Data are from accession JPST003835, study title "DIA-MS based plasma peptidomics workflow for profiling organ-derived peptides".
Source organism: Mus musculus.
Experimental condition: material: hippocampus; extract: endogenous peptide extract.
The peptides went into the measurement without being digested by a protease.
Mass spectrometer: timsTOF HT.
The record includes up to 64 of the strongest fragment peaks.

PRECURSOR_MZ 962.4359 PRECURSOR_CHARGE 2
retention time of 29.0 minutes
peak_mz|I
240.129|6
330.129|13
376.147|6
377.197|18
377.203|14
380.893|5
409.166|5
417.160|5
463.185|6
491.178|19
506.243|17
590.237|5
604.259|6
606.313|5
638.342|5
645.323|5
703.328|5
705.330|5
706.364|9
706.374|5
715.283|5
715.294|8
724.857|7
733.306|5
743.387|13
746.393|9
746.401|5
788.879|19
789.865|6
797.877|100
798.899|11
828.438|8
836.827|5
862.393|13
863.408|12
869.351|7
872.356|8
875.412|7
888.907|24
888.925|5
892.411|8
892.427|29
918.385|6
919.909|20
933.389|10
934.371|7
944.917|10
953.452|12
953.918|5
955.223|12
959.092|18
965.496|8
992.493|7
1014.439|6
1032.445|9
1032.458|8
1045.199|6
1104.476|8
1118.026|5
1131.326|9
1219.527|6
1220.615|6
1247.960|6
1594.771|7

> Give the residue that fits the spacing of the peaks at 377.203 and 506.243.
The gap equals 129.040 and corresponds to glutamate (E), which has a residue mass of 129.043.

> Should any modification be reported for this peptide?
Negative.

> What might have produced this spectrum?
EAEPYDDIVGETVEKTE (very strong, 99%)

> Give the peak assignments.
377.203: y3 +KTE; 506.243: y4 +E; 706.364: y6 +TV; 892.427: y8 +GE; 1594.771: y14; 797.877: y14++; 862.393: y15++ +E; 330.129: b3 +EAE; 590.237: b5 +PY; 933.389: b8 +DDI; 1032.458: b9 +V; 888.907: b16++; 875.412: y8-NH3; 788.879: y14-H2O++; 409.166: b4-H2O; 1014.439: b9-H2O; 953.452: prec-H2O++; 953.918: prec-NH3++; 376.147: int. PYD; 491.178: int. PYDD; 604.259: int. PYDDI; 703.328: int. PYDDIV

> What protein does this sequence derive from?
Microtubule-associated protein 4 (Map4, P27546), residues 30 to 46.